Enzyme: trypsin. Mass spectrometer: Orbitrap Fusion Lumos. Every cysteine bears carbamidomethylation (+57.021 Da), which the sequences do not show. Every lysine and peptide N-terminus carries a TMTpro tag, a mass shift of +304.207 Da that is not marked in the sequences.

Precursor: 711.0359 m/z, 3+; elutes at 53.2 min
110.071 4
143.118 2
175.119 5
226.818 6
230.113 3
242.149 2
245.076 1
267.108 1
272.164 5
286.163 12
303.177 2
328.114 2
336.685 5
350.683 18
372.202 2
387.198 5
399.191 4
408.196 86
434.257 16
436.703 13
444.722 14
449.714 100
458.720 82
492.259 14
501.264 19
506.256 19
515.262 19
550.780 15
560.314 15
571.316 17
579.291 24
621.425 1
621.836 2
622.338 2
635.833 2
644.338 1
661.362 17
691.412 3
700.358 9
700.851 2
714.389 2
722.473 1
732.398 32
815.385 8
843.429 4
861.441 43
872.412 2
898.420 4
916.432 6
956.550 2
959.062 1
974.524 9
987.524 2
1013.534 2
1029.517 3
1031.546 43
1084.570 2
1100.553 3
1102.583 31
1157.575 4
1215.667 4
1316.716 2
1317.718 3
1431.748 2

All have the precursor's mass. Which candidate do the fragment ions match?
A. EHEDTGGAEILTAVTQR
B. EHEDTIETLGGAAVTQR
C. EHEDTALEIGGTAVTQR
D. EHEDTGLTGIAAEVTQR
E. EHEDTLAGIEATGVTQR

Final answer: E, EHEDTLAGIEATGVTQR.

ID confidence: 99%
Annotated peaks:
* 110.071 = immonium H
* 175.119 = y1+
* 230.113 = internal-TQ
* 242.149 = internal-LAG
* 245.076 = internal-ED
* 267.108 = internal-HE
* 286.163 = b2++
* 303.177 = y2+
* 350.683 = b3++
* 387.198 = y3-NH3+
* 399.191 = b4-H2O++
* 408.196 = b4++
* 434.257 = b1+
* 449.714 = b5-H2O++
* 458.720 = b5++
* 506.256 = b6-H2O++
* 515.262 = b6++
* 550.780 = b7++
* 560.314 = y5+
* 571.316 = b2+
* 579.291 = b8++
* 635.833 = b9++
* 644.338 = y6-NH3+
* 661.362 = y6+
* 700.358 = b3+
* 714.389 = y7-H2O+
* 732.398 = y7+
* 815.385 = b4+
* 843.429 = y8-H2O+
* 861.441 = y8+
* 898.420 = b5-H2O+
* 916.432 = b5+
* 974.524 = y9+
* 1013.534 = y10-H2O+
* 1029.517 = b6+
* 1031.546 = y10+
* 1084.570 = y11-H2O+
* 1100.553 = b7+
* 1102.583 = y11+
* 1157.575 = b8+
* 1215.667 = y12+
* 1316.716 = y13+
* 1317.718 = y13+ isotope
* 1431.748 = y14+